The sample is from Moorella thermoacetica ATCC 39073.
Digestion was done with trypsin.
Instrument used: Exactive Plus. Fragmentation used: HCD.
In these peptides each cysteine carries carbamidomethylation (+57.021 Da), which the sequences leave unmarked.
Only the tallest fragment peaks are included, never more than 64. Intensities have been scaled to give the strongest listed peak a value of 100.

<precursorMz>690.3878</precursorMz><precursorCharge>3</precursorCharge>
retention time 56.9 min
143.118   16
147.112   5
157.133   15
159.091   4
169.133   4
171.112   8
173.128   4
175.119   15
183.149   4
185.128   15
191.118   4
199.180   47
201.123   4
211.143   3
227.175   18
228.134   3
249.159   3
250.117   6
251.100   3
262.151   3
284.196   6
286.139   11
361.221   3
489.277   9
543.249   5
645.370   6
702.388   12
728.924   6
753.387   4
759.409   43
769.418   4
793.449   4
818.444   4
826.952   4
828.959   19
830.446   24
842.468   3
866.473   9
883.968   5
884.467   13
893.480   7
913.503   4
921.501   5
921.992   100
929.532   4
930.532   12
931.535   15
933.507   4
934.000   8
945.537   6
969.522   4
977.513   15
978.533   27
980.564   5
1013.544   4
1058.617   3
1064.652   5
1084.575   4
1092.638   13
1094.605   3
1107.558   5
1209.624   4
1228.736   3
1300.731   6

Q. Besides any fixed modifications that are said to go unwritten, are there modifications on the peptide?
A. None to report.

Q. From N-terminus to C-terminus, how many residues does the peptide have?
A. 20 residues in total.

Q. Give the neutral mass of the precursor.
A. Result 2068.142 Da; calc: (m/z − 1.00728) × 3.

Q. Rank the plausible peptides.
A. ILGEAERPLIFAGGGVQVSR
Certainty: 99%
Other possibilities: none

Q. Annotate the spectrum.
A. 175.119 is y(1), 262.151 is y(2), 361.221 is y(3), 489.277 is y(4), 645.370 is y(6), 702.388 is y(7), 759.409 is y(8), 830.446 is y(9), 977.513 is y(10), 1300.731 is y(13), 728.924 is y(14) 2+, 793.449 is y(15) 2+, 828.959 is y(16) 2+, 893.480 is y(17) 2+, 921.992 is y(18) 2+, 978.533 is y(19) 2+, 227.175 is b(2), 284.196 is b(3), 769.418 is b(7), 866.473 is b(8), 1092.638 is b(10), 969.522 is y(19)-H2O 2+, 199.180 is a(2), 143.118 is internal LG-CO, 171.112 is internal LG, 183.149 is internal PL-CO, 211.143 is internal PL, 228.134 is internal VQ

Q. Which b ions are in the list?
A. b2, b3, b7, b8 and b10.

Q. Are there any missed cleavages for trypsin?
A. None were missed.

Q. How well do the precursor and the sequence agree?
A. Theory gives m/z 690.3883; the error is then -0.7 ppm.